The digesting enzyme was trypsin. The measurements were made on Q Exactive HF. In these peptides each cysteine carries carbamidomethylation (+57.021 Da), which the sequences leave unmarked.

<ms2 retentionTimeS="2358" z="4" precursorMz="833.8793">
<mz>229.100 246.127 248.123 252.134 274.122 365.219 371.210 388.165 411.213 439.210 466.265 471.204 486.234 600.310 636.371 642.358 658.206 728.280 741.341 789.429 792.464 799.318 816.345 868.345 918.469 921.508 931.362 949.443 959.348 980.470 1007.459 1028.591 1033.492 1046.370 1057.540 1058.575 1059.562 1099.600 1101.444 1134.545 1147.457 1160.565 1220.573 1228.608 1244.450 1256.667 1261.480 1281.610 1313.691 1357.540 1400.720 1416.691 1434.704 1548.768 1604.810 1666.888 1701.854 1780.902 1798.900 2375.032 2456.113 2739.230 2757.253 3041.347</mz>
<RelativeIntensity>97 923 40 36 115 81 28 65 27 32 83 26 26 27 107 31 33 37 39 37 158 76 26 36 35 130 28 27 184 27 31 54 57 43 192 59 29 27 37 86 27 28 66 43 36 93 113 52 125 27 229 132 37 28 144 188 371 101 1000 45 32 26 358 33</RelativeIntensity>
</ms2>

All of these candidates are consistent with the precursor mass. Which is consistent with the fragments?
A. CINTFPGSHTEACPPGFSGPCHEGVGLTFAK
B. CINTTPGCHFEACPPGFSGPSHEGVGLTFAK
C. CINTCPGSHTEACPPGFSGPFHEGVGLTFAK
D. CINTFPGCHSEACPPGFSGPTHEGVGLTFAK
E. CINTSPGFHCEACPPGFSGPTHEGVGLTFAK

Choice E, CINTSPGFHCEACPPGFSGPTHEGVGLTFAK. Matched b and y ions: 9 for A, 8 for B, 8 for C, 15 for D and 17 for E.

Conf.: 99%
Peak assignments:
- a2, 246.13
- PPG internal, 252.13
- b2, 274.12
- y3, 365.22
- b3, 388.17
- PGFH internal, 439.21
- y4, 466.27
- b4-H2O, 471.20
- PPGFS internal, 486.23
- y18^3, 600.31
- y6, 636.37
- PGFHCE internal, 728.28
- y8, 792.46
- y9, 921.51
- y10, 1058.58
- y12, 1256.67
- y13, 1313.69
- b12-NH3, 1357.54
- y14, 1400.72
- y16, 1604.81
- y17, 1701.85
- y18-H2O, 1780.90
- y18, 1798.90
- y23, 2456.11
- y26-H2O, 2739.23
- y26, 2757.25
- y29-H2O, 3041.35